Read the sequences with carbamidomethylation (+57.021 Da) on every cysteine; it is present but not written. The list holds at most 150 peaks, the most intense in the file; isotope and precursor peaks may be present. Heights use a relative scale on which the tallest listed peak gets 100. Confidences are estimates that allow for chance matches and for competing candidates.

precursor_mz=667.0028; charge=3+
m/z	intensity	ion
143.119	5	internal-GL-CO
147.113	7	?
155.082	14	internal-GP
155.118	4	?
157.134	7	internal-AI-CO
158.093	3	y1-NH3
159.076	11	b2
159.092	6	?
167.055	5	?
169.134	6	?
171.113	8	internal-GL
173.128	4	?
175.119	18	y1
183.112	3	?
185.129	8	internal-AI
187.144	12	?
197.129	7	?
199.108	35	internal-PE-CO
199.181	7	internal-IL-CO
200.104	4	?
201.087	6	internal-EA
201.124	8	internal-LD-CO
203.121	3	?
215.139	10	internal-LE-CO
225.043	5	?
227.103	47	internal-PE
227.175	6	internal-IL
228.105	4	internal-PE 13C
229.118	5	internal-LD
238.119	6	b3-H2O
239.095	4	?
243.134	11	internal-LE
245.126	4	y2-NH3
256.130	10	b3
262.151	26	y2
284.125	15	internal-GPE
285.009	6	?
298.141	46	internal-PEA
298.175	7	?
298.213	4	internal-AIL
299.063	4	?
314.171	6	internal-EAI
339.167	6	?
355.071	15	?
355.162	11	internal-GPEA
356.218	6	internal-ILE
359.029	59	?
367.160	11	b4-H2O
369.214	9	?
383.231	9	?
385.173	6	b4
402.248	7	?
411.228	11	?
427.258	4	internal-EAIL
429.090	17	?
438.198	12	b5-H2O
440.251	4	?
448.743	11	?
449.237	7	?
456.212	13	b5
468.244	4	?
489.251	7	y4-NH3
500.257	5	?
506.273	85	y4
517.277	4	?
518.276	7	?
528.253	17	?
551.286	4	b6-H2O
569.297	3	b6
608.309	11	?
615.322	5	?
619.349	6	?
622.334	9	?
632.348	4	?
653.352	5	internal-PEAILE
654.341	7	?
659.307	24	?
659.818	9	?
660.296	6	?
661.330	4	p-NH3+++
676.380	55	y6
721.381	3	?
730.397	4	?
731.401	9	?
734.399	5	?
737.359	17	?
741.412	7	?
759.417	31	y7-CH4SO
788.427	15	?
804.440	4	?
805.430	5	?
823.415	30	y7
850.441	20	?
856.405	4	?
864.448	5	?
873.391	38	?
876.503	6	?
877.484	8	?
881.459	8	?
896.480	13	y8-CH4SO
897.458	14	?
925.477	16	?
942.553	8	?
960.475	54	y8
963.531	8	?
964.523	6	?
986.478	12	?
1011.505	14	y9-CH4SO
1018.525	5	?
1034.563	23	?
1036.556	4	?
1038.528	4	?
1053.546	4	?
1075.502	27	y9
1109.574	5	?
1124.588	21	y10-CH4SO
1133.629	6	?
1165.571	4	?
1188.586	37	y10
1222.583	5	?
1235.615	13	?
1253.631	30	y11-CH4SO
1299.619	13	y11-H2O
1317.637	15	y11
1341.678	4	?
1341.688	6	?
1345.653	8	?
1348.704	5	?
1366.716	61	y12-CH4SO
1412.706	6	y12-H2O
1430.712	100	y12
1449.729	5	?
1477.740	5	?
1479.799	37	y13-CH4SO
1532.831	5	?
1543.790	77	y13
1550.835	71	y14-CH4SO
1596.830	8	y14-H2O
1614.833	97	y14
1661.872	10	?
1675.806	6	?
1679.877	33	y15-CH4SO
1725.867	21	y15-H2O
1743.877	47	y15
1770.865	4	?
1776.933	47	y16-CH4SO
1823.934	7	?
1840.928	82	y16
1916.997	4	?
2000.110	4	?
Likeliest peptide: TGPEAILELDHM(ox)GLPFSR 99%
PTMs: oxidation on M12
Formula: C88H139N23O28S
Precursor mass error: -0.7 ppm
Explained intensity: 68%
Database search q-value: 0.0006
Observed mass: 1997.987 Da
Residues the ladder does not order: T1-G2, G13-L14, P15-F16

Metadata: Organism(s): Enterobacter cloacae. The sample: strain: ATCC 23355; material: cell lysate; extract: streptavidin enrichment of click-labelled proteins. The digest was prepared with trypsin. Instrument = Q Exactive Plus. Peaks come from MaxQuant's processed lists, in which most multiply charged fragments are given as 1+.